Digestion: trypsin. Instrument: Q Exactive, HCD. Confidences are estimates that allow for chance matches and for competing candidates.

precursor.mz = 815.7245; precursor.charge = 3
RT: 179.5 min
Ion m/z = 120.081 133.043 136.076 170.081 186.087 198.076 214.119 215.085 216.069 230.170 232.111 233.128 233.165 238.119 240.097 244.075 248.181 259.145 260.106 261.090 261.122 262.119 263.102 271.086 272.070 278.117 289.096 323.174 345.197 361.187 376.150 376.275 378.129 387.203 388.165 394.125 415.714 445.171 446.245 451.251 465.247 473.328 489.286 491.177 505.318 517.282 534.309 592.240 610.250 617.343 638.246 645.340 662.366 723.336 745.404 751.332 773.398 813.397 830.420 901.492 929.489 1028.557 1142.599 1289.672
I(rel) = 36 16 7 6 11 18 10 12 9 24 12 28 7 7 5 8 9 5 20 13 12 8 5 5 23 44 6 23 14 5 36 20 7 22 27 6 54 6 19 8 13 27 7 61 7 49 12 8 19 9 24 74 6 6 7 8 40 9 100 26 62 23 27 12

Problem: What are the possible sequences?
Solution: [TMT6plex]-DTAQQGVVNFPYDDFIQC[Carbamidomethyl]V
P(correct): 0.99

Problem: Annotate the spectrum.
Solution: 120.081 is Imm-F, 133.043 is Imm-C(cam), 136.076 is Imm-Y, 186.087 is internal QG, 214.119 is internal VN, 230.170 is intact tag, 233.128 is internal PY-CO, 260.106 is y2-H2O, 261.122 is internal PY, 262.119 is internal NF, 263.102 is internal DF, 278.117 is y2, 289.096 is internal QC[Carbamidomethyl], 345.197 is b1, 361.187 is internal VNF, 376.150 is internal PYD, 378.129 is internal DDF, 388.165 is y3-H2O, 394.125 is internal YDD, 446.245 is b2, 489.286 is a3, 491.177 is internal PYDD, 517.282 is b3, 617.343 is a4, 638.246 is internal PYDDF, 645.340 is b4, 745.404 is a5, 751.332 is internal PYDDFI, 773.398 is b5, 813.397 is b6-NH3, 830.420 is b6, 901.492 is a7, 929.489 is b7, 1028.557 is b8, 1142.599 is b9, 1289.672 is b10

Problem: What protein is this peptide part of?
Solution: Sorcin (SRI, P30626), residues 177 to 195.